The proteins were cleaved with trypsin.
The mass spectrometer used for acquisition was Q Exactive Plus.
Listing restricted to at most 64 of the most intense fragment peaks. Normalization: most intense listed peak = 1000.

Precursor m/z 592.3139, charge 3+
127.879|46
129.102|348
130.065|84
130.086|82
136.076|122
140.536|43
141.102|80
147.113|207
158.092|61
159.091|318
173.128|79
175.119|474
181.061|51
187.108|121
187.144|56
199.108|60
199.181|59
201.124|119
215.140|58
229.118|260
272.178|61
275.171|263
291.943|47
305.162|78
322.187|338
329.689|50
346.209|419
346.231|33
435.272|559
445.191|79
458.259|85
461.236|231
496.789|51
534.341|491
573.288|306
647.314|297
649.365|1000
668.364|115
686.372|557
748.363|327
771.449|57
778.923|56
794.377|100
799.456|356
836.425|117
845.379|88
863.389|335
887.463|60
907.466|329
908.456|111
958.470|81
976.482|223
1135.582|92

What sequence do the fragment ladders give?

Precursor (3+) at m/z 592.3139: neutral mass 1773.920 Da.

Series: y; read from: C-terminus; start: water plus a proton (19.018):
y1 147.113: +128.095 = K
y 275.171: +128.058 = possibly Q, or A + G (order not shown)
y 346.209: +71.038 = A
y 461.236: +115.027 = D
y 647.314: +186.078 = W
y 748.363: +101.049 = T
y 863.389: +115.026 = D
y 976.482: +113.093 = L/I
Subtract the last y ion from the whole peptide (MH+): 798.45 = residues not identified by this step

In the b series, reading runs from the N-terminus and begins at a proton (1.007):
b 458.259: +457.252 = residues not identified by this step
b 573.288: +115.029 = D
b 686.372: +113.084 = L/I
b 799.456: +113.084 = L/I

Putting the steps together: [457.252 Da]DLLLDTWDA[128.058 Da]K. This is not a full sequence. Read L as L or I.

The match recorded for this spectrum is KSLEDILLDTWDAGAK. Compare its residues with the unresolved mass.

KSLE weighs 457.254, for the gap of 457.252.
GA weighs 128.059, for the gap of 128.058.
Calculated mass 1773.915 Da; observed 1773.920 Da.

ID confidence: 99%
Fragment annotation: b6 = 686.37, y4 = 346.21, b7 = 799.46, y1-H2O = 129.10, y8 = 863.39, y7 = 748.36, Imm-W = 159.09, b5 = 573.29, y6 = 647.31, y3 = 275.17, int DI = 229.12, y5 = 461.24, y9 = 976.48, y1 = 147.11, y2-NH3 = 201.12, b6-H2O = 668.36, y8-H2O = 845.38, b4 = 458.26, y1-NH3 = 130.09, y9-H2O = 958.47, int SLED = 445.19, b2-NH3 = 199.11